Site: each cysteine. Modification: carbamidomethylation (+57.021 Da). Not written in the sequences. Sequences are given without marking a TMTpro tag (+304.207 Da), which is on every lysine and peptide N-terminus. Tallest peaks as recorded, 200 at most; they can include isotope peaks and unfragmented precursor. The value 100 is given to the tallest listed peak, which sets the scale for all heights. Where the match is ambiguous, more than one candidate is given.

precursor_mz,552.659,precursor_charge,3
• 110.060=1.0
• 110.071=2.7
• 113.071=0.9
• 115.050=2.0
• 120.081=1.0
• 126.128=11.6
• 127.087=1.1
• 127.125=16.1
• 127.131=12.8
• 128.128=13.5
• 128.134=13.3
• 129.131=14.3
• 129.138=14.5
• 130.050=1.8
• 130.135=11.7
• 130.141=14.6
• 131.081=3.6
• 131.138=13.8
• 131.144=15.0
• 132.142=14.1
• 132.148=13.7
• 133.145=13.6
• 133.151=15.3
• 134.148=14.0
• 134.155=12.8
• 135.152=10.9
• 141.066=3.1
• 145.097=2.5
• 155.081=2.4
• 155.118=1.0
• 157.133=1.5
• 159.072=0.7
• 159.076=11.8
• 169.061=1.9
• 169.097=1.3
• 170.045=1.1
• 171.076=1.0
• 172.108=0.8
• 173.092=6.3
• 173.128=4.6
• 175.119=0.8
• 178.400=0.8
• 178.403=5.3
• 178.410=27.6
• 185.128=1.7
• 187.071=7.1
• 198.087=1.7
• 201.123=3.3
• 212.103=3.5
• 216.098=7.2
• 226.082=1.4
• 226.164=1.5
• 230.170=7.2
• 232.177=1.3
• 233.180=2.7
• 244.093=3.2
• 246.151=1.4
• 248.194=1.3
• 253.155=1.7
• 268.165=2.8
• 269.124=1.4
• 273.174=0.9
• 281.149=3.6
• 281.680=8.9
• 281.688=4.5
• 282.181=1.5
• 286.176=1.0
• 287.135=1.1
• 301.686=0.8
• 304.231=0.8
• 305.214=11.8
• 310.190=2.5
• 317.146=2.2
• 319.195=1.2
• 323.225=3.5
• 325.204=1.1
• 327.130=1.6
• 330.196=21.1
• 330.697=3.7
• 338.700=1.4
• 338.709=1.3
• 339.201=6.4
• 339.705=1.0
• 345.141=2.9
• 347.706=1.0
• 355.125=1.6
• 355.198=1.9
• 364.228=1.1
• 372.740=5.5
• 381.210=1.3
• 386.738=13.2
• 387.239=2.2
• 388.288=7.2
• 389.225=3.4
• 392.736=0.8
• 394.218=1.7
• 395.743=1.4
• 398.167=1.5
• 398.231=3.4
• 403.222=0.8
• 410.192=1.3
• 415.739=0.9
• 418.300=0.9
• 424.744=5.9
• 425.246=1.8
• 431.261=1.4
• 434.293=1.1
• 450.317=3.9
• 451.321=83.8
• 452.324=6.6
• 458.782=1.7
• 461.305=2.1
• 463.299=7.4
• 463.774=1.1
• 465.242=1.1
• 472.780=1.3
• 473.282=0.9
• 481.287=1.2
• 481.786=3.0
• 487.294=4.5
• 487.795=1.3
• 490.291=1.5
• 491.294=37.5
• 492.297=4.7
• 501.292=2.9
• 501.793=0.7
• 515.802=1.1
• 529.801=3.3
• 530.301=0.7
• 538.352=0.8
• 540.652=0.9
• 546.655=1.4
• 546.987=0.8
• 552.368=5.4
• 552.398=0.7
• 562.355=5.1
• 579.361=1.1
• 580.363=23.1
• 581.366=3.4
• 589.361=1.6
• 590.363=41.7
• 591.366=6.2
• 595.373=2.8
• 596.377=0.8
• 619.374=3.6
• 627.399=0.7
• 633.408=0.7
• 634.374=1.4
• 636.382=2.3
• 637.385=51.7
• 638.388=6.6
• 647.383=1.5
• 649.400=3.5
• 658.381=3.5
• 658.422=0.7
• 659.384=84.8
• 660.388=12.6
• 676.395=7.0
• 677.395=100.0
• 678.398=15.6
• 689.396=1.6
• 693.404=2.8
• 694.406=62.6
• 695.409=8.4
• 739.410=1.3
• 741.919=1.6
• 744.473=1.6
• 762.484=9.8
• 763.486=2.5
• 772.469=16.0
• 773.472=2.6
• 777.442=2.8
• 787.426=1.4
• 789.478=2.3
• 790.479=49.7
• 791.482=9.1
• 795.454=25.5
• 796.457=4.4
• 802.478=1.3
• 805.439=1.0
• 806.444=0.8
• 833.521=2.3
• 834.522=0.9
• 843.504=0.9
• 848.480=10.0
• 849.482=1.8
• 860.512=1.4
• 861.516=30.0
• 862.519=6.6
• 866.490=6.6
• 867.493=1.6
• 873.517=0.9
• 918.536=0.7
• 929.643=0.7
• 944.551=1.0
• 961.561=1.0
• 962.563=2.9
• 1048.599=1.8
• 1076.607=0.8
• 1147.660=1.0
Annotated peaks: 451.321: y1; 226.164: y1++; 580.363: y2; 637.385: y3; 319.195: y3++; 694.406: y4; 347.706: y4++; 795.454: y5; 398.231: y5++; 866.490: y6; 490.291: y7++; 491.294: b1; 590.363: b2; 677.395: b3; 790.479: b4; 861.516: b5; 962.563: b6; 1076.607: b8; 434.293: y1-NH3; 562.355: y2-H2O; 281.680: y2-H2O++; 619.374: y3-H2O; 310.190: y3-H2O++; 676.395: y4-H2O; 338.700: y4-H2O++; 777.442: y5-H2O; 389.225: y5-H2O++; 848.480: y6-H2O; 424.744: y6-H2O++; 961.561: y7-H2O; 481.287: y7-H2O++; 1048.599: y8-H2O; 1147.660: y9-H2O; 659.384: b3-H2O; 772.469: b4-H2O; 843.504: b5-H2O; 944.551: b6-H2O; 463.299: a1; 649.400: a3; 762.484: a4; 833.521: a5; 546.655: p-H2O+++; 115.050: internal-GG; 131.081: internal-TG-CO; 141.066: internal-TG-H2O; 145.097: internal-AT-CO; 155.081: internal-AT-H2O; 157.133: internal-LA-CO; 159.076: internal-TG; 169.061: internal-GE-H2O; 173.092: internal-AT; 173.128: internal-SL-CO; 185.128: internal-LA; 187.071: internal-GE; 198.087: internal-TGG-H2O; 201.123: internal-SL; 216.098: internal-TGG; 226.082: internal-GGE-H2O; 244.093: internal-GGE; 268.165: internal-LAT-H2O; 286.176: internal-LAT; 287.135: internal-ATGG; 345.141: internal-TGGE; 305.214: intact tag; 126.128: reporter; 127.125: reporter; 127.131: reporter; 128.128: reporter; 128.134: reporter; 129.131: reporter; 129.138: reporter; 130.135: reporter; 130.141: reporter; 131.138: reporter; 131.144: reporter; 132.142: reporter; 132.148: reporter; 133.145: reporter; 133.151: reporter; 134.148: reporter; 134.155: reporter; 135.152: reporter; 282.181: y2-H2O++ 13C; 425.246: y6-H2O++ 13C; 452.324: y1 13C; 492.297: b1 13C; 546.987: p-H2O+++ 13C; 581.366: y2 13C; 591.366: b2 13C; 638.388: y3 13C; 660.388: b3-H2O 13C; 678.398: b3 13C; 695.409: y4 13C; 763.486: a4 13C; 773.472: b4-H2O 13C; 791.482: b4 13C; 796.457: y5 13C; 834.522: a5 13C; 849.482: y6-H2O 13C; 862.519: b5 13C; 867.493: y6 13C
Best hit: WVSLATGGEK (confidence 99%)
Elemental formula: C63[13C]14H124N14[15N]4O21 | Intensity explained: 83% | Bonds covered: 9 of 9 | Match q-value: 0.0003 | Source protein: Coatomer subunit epsilon (COPE, O14579) | Taxon: Homo sapiens | Order not fixed by the main ion series: none

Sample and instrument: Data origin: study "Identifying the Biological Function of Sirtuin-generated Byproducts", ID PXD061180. The sample was taken from Homo sapiens. Proteolysis was carried out with trypsin. Setup: Orbitrap Fusion Lumos, HCD.